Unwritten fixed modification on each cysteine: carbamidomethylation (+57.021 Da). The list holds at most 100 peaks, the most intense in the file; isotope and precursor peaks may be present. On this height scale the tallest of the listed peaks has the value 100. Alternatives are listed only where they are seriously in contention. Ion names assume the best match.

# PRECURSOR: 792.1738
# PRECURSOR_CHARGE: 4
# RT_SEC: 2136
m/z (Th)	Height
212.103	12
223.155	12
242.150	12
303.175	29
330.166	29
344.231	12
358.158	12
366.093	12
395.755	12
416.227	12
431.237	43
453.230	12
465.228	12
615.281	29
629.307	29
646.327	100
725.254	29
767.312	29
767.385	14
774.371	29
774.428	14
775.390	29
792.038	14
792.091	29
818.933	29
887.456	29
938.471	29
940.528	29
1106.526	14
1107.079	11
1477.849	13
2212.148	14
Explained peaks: 646.327 = y5, 431.237 = y3, 303.175 = y2, 330.166 = b3, 629.307 = y5-NH3, 774.371 = y6, 887.456 = y7, 242.150 = int. QL, 358.158 = int. EID
Best candidate: DTIEIDLKSHIEQLKTELATLQSQQQR
How sure: 0.60
Next best: another sequence or form, probability 0.40
Precursor neutral mass: 3164.666 Da

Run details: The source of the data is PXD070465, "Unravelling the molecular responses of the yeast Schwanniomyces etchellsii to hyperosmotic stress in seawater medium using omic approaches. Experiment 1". Sample conditions: organism: Schwanniomyces etchellsii; strain: CECT 11406; material: yeast cells. The sample was digested using trypsin. Acquisition was done on TripleTOF 6600+.